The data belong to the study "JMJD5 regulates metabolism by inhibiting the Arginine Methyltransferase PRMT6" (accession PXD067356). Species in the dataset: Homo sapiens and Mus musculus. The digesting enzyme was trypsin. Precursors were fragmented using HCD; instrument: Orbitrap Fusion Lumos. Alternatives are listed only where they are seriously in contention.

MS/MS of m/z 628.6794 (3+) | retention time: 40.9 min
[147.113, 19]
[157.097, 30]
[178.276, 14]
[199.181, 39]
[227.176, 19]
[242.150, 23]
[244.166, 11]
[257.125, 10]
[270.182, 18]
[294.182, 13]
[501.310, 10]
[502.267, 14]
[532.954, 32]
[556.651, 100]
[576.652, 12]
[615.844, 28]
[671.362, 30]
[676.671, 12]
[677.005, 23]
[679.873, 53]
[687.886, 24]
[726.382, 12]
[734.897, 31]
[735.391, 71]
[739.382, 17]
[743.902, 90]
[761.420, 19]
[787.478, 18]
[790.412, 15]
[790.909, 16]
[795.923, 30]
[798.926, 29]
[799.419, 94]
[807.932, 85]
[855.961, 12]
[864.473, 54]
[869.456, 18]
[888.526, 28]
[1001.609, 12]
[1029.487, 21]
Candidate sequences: {"[Carbamyl]-LLQQQNDITGLSRQVK": 0.80}
Neutral mass: 1883.016 Da
Ions assigned:
147.113: y1 +K
787.478: y7
888.526: y8 +T
1001.609: y9 +I
501.310: y9²⁺
615.844: y11²⁺ +ND
679.873: y12²⁺ +Q
743.902: y13²⁺ +Q
807.932: y14²⁺ +Q
864.473: y15²⁺ +L
576.652: y15³⁺
157.097: b1 +[Carbamyl]-L
270.182: b2 +L
671.362: y12-NH3²⁺
734.897: y13-H2O²⁺
735.391: y13-NH3²⁺
798.926: y14-H2O²⁺
799.419: y14-NH3²⁺
855.961: y15-NH3²⁺
242.150: internal LQ
257.125: internal QQ